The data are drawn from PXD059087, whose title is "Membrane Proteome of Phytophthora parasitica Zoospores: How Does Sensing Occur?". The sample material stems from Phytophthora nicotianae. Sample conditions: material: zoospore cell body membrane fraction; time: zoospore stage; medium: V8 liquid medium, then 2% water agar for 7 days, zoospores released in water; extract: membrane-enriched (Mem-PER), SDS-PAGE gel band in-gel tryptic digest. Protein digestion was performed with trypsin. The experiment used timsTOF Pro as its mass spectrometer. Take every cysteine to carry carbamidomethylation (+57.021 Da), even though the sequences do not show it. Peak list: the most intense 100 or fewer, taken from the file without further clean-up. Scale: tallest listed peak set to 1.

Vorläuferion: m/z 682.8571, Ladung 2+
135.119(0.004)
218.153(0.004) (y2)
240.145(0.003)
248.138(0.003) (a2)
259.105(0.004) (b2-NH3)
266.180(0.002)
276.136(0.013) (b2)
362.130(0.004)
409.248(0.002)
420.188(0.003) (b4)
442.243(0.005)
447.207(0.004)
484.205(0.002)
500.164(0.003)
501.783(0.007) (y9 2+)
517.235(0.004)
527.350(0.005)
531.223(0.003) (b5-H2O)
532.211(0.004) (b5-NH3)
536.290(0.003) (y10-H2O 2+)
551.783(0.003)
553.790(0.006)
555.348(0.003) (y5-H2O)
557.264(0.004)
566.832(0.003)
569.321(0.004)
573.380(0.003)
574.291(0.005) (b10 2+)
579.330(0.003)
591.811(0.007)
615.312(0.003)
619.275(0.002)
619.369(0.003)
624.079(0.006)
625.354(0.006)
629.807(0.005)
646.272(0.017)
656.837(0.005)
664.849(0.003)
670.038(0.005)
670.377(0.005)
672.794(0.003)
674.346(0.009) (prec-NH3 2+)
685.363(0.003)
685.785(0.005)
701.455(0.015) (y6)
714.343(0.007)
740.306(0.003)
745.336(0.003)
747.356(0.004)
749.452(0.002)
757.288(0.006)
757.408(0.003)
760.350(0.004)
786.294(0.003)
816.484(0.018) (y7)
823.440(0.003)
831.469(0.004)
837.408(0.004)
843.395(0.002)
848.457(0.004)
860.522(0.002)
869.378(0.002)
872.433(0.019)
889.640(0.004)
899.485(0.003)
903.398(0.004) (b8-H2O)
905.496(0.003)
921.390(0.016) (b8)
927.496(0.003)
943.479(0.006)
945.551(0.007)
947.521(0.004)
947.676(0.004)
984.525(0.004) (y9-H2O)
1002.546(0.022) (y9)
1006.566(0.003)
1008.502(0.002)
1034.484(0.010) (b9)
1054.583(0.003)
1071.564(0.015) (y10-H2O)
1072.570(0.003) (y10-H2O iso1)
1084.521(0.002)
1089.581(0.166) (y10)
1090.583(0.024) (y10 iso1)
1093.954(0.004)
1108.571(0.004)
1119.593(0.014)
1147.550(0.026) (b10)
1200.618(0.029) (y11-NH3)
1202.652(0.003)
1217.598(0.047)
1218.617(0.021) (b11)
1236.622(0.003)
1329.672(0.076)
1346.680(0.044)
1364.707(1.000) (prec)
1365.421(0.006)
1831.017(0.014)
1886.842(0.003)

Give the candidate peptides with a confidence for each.
FQSGEDKELLAK (99%)

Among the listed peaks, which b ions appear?
b2, b4, b8, b9, b10 and b11.

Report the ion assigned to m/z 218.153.
m/z 218.153: y2, the last 2 residues (AK), charge 1+.